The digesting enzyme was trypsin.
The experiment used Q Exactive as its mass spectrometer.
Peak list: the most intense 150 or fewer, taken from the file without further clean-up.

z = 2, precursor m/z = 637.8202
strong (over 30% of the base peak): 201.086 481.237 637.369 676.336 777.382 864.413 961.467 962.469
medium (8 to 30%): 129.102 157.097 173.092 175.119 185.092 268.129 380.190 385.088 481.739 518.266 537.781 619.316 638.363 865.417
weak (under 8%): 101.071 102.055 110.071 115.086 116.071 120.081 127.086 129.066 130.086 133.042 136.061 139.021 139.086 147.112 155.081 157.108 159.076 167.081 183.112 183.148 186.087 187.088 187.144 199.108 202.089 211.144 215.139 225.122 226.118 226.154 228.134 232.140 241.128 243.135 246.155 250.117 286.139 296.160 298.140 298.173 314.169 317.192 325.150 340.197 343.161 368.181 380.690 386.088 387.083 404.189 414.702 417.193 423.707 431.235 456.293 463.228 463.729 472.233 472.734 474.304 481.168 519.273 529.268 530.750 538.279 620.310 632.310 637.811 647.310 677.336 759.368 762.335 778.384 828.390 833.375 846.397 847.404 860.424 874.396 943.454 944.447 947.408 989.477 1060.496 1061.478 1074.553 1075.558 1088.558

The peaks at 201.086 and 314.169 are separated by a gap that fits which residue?
Delta = 113.083; match: leucine or isoleucine (L/I) (residue mass 113.084).

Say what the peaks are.
immonium E 102.055, PS-CO internal 157.097, y1-H2O+ 157.108, TG internal 159.076, PS-H2O internal 167.081, a2+ 173.092, y1+ 175.119, LP-CO internal 183.148, PS internal 185.092, NA internal 186.087, NA internal iso1 187.088, b2+ 201.086, b2+ iso1 202.089, LP internal 211.144, EL-CO internal 215.139, EL-H2O internal 225.122, EL internal 243.135, y2+ 246.155, PST-H2O internal 268.129, PST internal 286.139, b3-H2O+ 296.160, LPS internal 298.173, b3+ 314.169, y3+ 317.192, PSTG internal 343.161, y8-H2O++ 380.190, y8-H2O++ iso1 380.690, y9-H2O++ 423.707, y4+ 431.235, y10-H2O++ 472.233, y10-H2O++ iso1 472.734, y10++ 481.237, y10++ iso1 481.739, y5+ 518.266, y5+ iso1 519.273, y11-NH3++ 529.268, y11++ 537.781, y11++ iso1 538.279, y6+ 619.316, y7+ 676.336, y7+ iso1 677.336, y8-H2O+ 759.368, y8+ 777.382, y8+ iso1 778.384, y9-H2O+ 846.397, y9-H2O+ iso1 847.404, y9+ 864.413, y9+ iso1 865.417, y10-H2O+ 943.454, y10+ 961.467, y10+ iso1 962.469, y11+ 1074.553, y11+ iso1 1075.558

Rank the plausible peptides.
- AELPSTGTSNAAR (secure, 99%)